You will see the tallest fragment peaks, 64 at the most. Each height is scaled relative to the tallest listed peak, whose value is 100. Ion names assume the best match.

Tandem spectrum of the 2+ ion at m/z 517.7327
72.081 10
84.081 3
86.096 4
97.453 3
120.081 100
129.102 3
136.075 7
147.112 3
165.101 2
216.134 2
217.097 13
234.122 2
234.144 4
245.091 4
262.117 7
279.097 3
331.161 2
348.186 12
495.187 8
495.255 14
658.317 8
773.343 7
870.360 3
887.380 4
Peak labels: imm(K-NH3) = 84.081, imm(F) = 120.081, y1-H2O = 129.102, imm(Y) = 136.075, y1 = 147.112, y2-H2O = 216.134, a2 = 234.122, y2 = 234.144, b2-NH3 = 245.091, b2 = 262.117, int(DY) = 279.097, y3-NH3 = 331.161, y3 = 348.186, y4 = 495.255, y5 = 658.317, y6 = 773.343, y7-NH3 = 870.360, y7 = 887.380
Assignment: FNDYFNSK, high, 99%
Modified residues: none | Molecular formula: C48H63N11O15 | Bond coverage: 7 of 7 | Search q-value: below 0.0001 | Protein match: Chalcone-flavonone isomerase family protein (CHLRE_12g517100v5, A0A2K3D3T8) | Observed mass: 1033.451 Da

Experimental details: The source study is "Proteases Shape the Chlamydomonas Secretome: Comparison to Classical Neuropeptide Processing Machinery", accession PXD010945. The sample was taken from Chlamydomonas reinhardtii. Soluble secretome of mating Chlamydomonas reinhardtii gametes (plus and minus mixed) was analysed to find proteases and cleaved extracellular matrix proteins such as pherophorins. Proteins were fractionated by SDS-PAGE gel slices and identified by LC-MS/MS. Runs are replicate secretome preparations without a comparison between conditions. Conditions of this sample: material: soluble secretome of mating gametes; extract: SDS-PAGE gel slice, tryptic digest. Digest: trypsin. Which instrument? Orbitrap Fusion.